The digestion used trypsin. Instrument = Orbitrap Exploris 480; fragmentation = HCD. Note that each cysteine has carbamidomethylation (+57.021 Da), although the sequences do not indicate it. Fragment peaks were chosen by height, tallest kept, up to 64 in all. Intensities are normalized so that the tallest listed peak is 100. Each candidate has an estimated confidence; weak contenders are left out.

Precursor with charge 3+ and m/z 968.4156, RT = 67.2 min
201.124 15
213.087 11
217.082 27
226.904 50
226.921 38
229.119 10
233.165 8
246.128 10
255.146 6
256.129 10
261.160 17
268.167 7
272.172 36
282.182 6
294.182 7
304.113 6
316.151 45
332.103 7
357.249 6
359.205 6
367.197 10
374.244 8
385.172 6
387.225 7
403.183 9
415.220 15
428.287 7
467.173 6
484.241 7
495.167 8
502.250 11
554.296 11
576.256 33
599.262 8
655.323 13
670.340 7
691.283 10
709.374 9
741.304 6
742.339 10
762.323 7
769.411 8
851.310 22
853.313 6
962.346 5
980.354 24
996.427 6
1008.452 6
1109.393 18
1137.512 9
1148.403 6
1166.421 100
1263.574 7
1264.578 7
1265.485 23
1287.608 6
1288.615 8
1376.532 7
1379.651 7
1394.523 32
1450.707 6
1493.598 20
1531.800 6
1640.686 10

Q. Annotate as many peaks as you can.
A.
272.172,y2
359.205,y3
576.256,y5
691.283,y6
851.310,y7
980.354,y8
1109.393,y9
1166.421,y10
1265.485,y11
1394.523,y12
1493.598,y13
1640.686,y14
217.082,b2
316.151,b3
415.220,b4
502.250,b5
670.340,b7
769.411,b8
1263.574,b12
255.146,y2-NH3
962.346,y8-H2O
1148.403,y10-H2O
1376.532,y12-H2O
484.241,b5-H2O
387.225,a4
201.124,int VE-CO
229.119,int VE
256.129,int SPA
268.167,int PAV
332.103,int CGN
495.167,int CGNY
599.262,int PAVCGN
1264.578,b12 isotope

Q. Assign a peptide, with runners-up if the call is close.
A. TDVVSPAVCGNYFVEVGEECDCGSPR
Certainty: confident, 99%

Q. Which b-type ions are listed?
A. b2, b3, b4, b5, b7, b8 and b12.

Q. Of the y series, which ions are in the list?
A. y2, y3, y5, y6, y7, y8, y9, y10, y11, y12, y13 and y14.

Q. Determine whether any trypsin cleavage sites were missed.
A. None present.